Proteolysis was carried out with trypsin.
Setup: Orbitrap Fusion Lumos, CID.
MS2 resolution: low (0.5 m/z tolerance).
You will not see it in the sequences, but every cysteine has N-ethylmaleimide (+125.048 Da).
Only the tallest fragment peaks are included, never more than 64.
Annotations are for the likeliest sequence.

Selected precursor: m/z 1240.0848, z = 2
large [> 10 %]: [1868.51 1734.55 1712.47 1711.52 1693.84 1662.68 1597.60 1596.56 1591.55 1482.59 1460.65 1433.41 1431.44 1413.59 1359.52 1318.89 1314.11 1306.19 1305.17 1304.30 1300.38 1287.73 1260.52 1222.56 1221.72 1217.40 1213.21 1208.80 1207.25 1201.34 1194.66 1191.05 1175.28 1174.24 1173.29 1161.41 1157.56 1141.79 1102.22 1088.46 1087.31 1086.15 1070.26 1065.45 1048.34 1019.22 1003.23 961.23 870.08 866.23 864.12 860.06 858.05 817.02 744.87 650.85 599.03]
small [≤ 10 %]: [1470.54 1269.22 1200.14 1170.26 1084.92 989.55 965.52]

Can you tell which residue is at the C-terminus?
It is lysine (K).

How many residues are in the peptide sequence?
23 amino acid residues.

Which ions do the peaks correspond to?
y7 at 860.06 | y8 at 961.23 | y9 at 1048.34 | y10 at 1161.41 | y11 at 1260.52 | y12 at 1359.52 | y13 at 1460.65 | y14 at 1591.55 | y15 at 1662.68 | b8 at 817.02 | b10 at 1019.22 | b14 at 1431.44 | b17 at 1734.55 | b11-H2O at 1102.22 | b12-H2O at 1201.34 | b13-H2O at 1300.38 | b14-H2O at 1413.59

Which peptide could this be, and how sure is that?
PTLESSSDAMTVVLSTDYANSYK, confident

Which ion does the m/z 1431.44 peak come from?
That peak, m/z 1431.44, is b14: the first 14 residues (PTLESSSDAMTVVL), charge 1+.